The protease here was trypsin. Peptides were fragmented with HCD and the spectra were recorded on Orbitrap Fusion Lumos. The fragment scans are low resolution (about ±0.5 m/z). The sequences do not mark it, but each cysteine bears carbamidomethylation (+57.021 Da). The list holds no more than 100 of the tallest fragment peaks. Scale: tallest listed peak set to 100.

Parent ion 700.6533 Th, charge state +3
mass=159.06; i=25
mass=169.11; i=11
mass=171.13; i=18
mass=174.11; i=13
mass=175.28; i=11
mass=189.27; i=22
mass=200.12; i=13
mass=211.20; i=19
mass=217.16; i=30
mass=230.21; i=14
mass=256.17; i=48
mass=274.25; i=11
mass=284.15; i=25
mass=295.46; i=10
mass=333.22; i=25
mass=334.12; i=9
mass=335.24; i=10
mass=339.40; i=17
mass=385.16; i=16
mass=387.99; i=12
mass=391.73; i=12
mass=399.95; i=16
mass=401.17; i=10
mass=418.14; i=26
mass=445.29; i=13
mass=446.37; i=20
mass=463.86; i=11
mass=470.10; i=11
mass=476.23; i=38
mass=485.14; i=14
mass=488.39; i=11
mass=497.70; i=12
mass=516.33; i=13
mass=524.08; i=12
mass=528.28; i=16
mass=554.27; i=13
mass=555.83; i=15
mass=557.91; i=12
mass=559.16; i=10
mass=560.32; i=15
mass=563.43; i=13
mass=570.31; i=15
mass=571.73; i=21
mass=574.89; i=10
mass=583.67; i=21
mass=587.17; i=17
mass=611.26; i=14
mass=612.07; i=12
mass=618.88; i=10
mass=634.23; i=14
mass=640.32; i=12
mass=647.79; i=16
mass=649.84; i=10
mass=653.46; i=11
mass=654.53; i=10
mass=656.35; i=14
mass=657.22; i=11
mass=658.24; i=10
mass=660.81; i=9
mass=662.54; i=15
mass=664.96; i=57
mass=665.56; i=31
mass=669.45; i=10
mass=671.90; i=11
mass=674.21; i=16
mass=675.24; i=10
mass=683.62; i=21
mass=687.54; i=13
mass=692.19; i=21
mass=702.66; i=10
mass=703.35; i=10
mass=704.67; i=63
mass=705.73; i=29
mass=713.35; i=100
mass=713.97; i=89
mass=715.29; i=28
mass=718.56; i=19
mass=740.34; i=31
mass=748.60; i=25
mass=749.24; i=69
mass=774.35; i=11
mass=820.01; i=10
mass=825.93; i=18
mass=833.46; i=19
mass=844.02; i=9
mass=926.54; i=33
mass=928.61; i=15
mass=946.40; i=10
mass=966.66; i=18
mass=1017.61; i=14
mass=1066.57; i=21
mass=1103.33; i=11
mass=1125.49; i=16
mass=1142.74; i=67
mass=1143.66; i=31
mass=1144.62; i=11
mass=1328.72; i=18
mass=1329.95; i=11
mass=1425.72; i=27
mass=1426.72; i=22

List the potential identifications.
- TDNSWAPWSETNQHIGTR: high

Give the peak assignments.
{"immonium W": 159.06, "b2": 217.16, "y3": 333.22, "b4": 418.14, "y4": 446.37, "y12^3+": 476.23, "y9^2+": 528.28, "y11^2+": 664.96, "y12^2+": 713.35, "y13^2+": 749.24, "y8": 926.54, "y10": 1142.74, "y10 isotope": 1143.66, "y11": 1328.72, "y12": 1425.72, "y12 isotope": 1426.72}

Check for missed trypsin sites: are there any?
None were missed.

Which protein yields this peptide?
Ubiquitin carboxyl-terminal hydrolase 54 (USP54, Q70EL1, Homo sapiens), residues 1538 to 1555.

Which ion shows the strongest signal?
The peak at m/z 713.35 is assigned to y12^2+, which represents the last 12 residues (PWSETNQHIGTR), charge 2+.

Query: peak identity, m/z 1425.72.
The annotation at m/z 1425.72 is y12, which stands for the last 12 residues (PWSETNQHIGTR), charge 1+.